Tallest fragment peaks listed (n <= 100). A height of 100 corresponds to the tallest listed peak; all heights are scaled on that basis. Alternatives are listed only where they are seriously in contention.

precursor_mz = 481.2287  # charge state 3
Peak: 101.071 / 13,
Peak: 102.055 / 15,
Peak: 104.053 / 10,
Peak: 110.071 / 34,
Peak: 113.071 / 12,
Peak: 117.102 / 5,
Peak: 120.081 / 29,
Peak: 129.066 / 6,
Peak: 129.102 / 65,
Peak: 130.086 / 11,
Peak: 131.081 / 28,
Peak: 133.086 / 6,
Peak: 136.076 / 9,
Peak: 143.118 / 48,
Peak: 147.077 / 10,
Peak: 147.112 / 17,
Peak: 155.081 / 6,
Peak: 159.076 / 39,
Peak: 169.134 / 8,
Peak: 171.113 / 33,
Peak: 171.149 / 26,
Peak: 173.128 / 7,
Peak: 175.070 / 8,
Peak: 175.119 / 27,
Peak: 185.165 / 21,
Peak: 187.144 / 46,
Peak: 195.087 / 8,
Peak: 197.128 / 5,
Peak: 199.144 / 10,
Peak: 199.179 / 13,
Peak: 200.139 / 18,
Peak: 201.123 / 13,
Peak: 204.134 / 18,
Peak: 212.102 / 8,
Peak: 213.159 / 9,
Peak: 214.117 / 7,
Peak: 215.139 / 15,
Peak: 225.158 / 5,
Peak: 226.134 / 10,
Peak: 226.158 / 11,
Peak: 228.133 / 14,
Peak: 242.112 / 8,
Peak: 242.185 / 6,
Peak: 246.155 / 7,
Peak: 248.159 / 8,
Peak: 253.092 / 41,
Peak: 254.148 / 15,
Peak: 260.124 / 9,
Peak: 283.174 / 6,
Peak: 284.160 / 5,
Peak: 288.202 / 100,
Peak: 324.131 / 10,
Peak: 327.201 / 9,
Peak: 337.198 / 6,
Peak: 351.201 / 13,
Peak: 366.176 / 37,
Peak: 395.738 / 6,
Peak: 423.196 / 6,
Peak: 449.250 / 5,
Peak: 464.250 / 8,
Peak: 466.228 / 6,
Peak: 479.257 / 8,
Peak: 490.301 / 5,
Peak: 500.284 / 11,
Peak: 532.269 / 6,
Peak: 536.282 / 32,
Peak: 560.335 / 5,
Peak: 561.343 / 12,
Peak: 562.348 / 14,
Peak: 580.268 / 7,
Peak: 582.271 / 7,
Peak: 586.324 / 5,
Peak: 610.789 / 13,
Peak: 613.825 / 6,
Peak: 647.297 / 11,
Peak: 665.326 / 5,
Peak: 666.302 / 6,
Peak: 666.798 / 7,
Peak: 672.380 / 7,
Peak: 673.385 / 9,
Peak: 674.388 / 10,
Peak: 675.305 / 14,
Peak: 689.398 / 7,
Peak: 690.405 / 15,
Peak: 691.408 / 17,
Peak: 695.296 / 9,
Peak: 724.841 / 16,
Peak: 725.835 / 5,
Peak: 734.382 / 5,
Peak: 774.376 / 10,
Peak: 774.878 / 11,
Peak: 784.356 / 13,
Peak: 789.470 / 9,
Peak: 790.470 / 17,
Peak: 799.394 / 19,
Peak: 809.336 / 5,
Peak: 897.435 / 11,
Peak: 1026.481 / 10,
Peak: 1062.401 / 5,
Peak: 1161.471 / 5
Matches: {"DHLIGPNDNDFGK": "very strong, 99%"}
Calculated monoisotopic mass: 1440.6634 Da | Precursor mass error: +0.6 ppm | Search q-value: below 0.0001 | Source protein: Zinc finger CCCH domain-containing protein 7A (ZC3H7A, Q8IWR0) | Protein positions: 950-962 | Organism: Homo sapiens | Order taken from the database: D1-H2
Peaks accounted for:
m/z 147.112: y1
m/z 204.134: y2
m/z 351.201: y3
m/z 466.228: y4
m/z 580.268: y5
m/z 695.296: y6
m/z 809.336: y7
m/z 253.092: b2
m/z 366.176: b3
m/z 479.257: b4
m/z 536.282: b5
m/z 129.102: y1-18
m/z 130.086: y1-17
m/z 423.196: b8-17^2
m/z 110.071: immonium H
m/z 120.081: immonium F
Probably mixed in: TGTIVVEGHELHDEDIR/4 at m/z 480.74, with b2 159.076, y1 175.119, b3 260.124, y2 288.202, y4 532.269, y5 647.297, y6 784.356, y7 897.435, y8 1026.481

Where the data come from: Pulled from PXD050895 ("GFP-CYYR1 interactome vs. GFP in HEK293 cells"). The origin of the sample is Homo sapiens. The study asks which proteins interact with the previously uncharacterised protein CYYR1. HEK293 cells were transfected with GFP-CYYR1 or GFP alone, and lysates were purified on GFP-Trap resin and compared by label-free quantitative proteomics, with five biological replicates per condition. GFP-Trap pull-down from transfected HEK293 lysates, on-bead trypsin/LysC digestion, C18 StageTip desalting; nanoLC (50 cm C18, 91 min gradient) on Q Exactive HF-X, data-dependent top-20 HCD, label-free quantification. The sample: strain: HEK293; material: cell lysate; extract: GFP-Trap affinity pull-down. Peptides were generated by digestion with trypsin. MS/MS on Q Exactive HF-X, fragmentation by HCD.